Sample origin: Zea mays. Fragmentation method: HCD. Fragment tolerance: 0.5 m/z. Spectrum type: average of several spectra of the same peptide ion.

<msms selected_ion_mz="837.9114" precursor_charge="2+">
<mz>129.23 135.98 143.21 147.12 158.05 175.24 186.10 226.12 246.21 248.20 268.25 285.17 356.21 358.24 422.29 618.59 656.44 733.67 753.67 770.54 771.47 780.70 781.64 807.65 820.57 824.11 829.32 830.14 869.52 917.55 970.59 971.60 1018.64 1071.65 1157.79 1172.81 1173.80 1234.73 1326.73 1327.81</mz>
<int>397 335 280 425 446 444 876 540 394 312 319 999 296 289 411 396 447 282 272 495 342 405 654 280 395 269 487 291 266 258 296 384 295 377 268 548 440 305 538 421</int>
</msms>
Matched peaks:
285.17 b3
186.10 b2
1172.81 y11
770.54 y7
829.32 prec-H2O(2+)
656.44 y6
158.05 a2
1173.80 y11 isotope
147.12 y1
422.29 y4
129.23 y1-H2O
1071.65 y10
135.98 imm Y
268.25 b3-NH3
356.21 b4
970.59 y9
869.52 y8
Match: NAVAM(+15.99)TTTVNAYFGAK (99%)
Formula: C73H115N19O24S
Monoisotopic mass: 1673.8083 Da
Matched intensity: 49%
Residues the ladder does not order: N1-A2, A11-Y12, F13-A15